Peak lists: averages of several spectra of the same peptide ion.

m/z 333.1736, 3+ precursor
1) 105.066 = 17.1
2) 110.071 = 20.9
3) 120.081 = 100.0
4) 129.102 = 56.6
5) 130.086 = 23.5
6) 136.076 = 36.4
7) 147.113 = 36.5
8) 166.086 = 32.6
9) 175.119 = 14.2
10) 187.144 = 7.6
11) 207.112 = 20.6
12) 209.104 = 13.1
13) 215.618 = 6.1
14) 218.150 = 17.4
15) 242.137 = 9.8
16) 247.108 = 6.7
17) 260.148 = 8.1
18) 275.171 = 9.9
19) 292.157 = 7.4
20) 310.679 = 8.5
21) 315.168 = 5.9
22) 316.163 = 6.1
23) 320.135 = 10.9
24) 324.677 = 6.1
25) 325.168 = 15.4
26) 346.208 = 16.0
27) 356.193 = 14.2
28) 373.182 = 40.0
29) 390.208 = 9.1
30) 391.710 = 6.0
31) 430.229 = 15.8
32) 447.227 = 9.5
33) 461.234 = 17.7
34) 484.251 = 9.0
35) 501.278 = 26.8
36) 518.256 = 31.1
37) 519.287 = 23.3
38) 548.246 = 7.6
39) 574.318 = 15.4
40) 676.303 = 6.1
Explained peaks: 147.113 y(1) +K, 218.150 y(2) +A, 275.171 y(3) +G, 346.208 y(4) +A, 461.234 y(5) +D, 574.318 y(6) +L, 356.193 y(7)(2+) +H, 391.710 y(8)(2+) +A, 129.102 y(1)-18, 130.086 y(1)-17, 447.227 y(9)-17(2+), 110.071 Imm-H
Putative IDs:
1) SQAHLDAGAK, probability 99%
Calculated monoisotopic mass: 996.4989 Da
Matched intensity: 33%
Cleavages seen: 8 of 9

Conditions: The specimen is from Escherichia coli. Precursors were fragmented using HCD.